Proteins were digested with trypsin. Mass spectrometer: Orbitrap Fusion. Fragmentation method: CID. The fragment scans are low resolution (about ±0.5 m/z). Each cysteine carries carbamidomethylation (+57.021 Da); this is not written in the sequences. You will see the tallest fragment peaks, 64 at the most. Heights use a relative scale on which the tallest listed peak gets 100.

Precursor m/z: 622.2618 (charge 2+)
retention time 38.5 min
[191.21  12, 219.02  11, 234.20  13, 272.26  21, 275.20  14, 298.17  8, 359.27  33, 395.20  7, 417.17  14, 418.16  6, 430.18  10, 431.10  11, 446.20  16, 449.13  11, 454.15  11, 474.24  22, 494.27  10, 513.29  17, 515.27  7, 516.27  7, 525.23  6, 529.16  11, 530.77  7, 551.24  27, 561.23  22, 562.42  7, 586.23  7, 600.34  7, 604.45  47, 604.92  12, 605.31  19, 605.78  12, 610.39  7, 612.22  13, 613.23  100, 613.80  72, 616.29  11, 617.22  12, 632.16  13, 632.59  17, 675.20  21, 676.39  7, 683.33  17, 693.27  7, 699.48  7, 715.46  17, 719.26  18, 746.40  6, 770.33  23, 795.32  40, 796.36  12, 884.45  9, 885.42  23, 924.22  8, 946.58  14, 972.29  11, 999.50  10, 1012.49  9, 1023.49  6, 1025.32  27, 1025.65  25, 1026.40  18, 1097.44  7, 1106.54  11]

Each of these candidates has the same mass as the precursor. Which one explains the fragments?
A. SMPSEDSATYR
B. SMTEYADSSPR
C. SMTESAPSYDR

Candidate B: SMTEYADSSPR. Matched b and y ions stand at 3 for A, 15 for B and 6 for C.

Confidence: 99%
Fragment matches: 272.26 = y2; 359.27 = y3; 446.20 = y4; 561.23 = y5; 632.59 = y6; 795.32 = y7; 1025.32 = y9; 513.29 = y9^2; 219.02 = b2; 449.13 = b4; 612.22 = b5; 683.33 = b6; 885.42 = b8; 972.29 = b9; 431.10 = b4-H2O; 191.21 = a2; 613.23 = p-H2O^2; 562.42 = y5+i; 796.36 = y7+i